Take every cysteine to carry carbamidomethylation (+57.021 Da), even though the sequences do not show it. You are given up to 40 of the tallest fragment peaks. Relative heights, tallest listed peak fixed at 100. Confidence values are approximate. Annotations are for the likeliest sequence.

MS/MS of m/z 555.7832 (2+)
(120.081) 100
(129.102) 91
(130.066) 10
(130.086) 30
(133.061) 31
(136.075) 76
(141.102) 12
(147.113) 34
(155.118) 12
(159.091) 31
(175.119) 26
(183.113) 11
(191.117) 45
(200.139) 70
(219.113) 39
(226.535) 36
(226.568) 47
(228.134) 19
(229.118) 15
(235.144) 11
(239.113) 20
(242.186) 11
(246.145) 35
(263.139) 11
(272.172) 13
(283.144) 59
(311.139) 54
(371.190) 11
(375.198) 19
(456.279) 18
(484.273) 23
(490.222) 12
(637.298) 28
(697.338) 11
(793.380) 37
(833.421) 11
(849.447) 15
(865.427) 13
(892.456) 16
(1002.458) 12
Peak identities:
m/z 147.113: y1
m/z 490.222: y5
m/z 637.298: y6
m/z 892.456: y9
m/z 219.113: b2
m/z 375.198: b4
m/z 793.380: b8
m/z 129.102: y1-H2O
m/z 130.086: y1-NH3
m/z 191.117: a2
m/z 120.081: immonium F
Candidate: AFVGVFDGNGK
Match confidence: 99%
Could also be: none
Mods: none
Calculated monoisotopic mass: 1109.5506 Da
Backbone bonds with an ion: 6 of 10
From protein: GLUG domain-containing protein (CBS1_07545, A0ABX5QT97)
Protein's organism: Fervidobacterium changbaicum
Measured neutral mass: 1109.552 Da
Specificity: one end was not made by the enzyme

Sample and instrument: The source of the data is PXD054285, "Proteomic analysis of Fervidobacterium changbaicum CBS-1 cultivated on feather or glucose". This sample is of Fervidobacterium changbaicum origin. Digestion was done with trypsin. Data were collected on Orbitrap Exploris 480.